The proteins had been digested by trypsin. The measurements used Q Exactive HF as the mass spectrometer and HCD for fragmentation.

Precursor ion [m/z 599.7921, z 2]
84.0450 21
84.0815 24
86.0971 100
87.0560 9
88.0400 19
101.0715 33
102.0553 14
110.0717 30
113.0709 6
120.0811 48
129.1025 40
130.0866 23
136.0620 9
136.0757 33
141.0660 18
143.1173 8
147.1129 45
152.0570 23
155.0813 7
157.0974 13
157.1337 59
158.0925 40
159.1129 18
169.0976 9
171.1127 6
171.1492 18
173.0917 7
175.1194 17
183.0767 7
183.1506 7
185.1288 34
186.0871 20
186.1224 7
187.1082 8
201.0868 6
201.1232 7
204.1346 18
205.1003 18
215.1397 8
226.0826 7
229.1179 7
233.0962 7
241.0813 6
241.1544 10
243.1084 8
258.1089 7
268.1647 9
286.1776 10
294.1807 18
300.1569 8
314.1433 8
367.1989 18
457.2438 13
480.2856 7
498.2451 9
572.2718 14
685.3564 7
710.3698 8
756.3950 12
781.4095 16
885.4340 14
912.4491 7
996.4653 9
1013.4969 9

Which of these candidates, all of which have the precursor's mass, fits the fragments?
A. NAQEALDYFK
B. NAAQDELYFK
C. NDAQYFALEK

Result: A, NAQEALDYFK. b and y ions matched in the spectrum: 10 for A, 5 for B and 1 for C.

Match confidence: very strong
Explained peaks: [(84.0450, "immonium E-H2O"), (84.0815, "immonium K-NH3"), (86.0971, "immonium L/I"), (87.0560, "a(1)"), (88.0400, "immonium D"), (101.0715, "immonium Q"), (102.0553, "immonium E"), (120.0811, "immonium F"), (129.1025, "y(1)-H2O"), (130.0866, "y(1)-NH3"), (136.0757, "immonium Y"), (147.1129, "y(1)"), (158.0925, "a(2)"), (186.0871, "b(2)"), (294.1807, "y(2)"), (300.1569, "internal-ALD"), (314.1433, "b(3)"), (457.2438, "y(3)"), (498.2451, "y(8)-H2O++"), (572.2718, "y(4)"), (685.3564, "y(5)"), (756.3950, "y(6)"), (885.4340, "y(7)"), (996.4653, "y(8)-NH3"), (1013.4969, "y(8)")]